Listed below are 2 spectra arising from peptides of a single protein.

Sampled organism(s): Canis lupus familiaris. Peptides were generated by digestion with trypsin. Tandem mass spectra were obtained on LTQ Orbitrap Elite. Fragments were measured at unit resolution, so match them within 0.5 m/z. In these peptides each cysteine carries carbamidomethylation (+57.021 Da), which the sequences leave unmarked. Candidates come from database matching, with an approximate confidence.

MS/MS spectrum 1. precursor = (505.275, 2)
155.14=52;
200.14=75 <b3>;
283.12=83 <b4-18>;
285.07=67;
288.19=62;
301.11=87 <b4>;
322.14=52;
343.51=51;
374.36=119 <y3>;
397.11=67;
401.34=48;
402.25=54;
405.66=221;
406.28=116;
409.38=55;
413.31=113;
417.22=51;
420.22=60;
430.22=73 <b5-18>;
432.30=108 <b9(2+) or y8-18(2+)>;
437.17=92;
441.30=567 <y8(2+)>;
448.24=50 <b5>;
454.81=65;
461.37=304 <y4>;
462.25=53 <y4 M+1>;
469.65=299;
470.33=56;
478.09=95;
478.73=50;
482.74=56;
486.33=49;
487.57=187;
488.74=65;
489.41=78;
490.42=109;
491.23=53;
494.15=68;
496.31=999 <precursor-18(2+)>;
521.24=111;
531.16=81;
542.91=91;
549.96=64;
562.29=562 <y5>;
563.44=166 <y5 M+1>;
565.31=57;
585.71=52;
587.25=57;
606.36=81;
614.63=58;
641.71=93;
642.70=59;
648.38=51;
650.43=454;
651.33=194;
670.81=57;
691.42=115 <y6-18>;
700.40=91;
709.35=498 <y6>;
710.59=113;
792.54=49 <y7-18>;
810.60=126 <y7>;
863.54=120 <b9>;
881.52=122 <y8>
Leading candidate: GAATFTSARK - 99%

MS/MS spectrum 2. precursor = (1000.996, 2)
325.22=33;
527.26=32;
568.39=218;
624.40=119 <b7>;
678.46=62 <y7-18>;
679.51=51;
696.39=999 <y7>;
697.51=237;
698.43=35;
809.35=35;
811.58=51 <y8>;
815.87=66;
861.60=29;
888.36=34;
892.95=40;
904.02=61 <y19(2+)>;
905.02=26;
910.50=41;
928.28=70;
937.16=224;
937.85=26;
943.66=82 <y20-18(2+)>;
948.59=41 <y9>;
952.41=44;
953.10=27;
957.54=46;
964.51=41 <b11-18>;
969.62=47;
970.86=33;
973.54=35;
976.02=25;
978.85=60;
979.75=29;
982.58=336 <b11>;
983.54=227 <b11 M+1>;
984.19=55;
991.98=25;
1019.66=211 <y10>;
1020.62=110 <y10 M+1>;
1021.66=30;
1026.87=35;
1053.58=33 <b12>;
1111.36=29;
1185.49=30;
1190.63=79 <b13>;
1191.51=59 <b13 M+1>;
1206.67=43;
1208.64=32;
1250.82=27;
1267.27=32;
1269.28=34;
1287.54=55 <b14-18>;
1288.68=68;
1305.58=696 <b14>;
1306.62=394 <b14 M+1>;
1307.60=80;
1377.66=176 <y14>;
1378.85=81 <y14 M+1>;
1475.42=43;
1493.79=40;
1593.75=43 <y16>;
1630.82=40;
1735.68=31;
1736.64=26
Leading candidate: PPAAATDTAADAHDPARPGAK - 99%

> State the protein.
Alpha-2-macroglobulin (A2M, Q7SIH1, Bos taurus).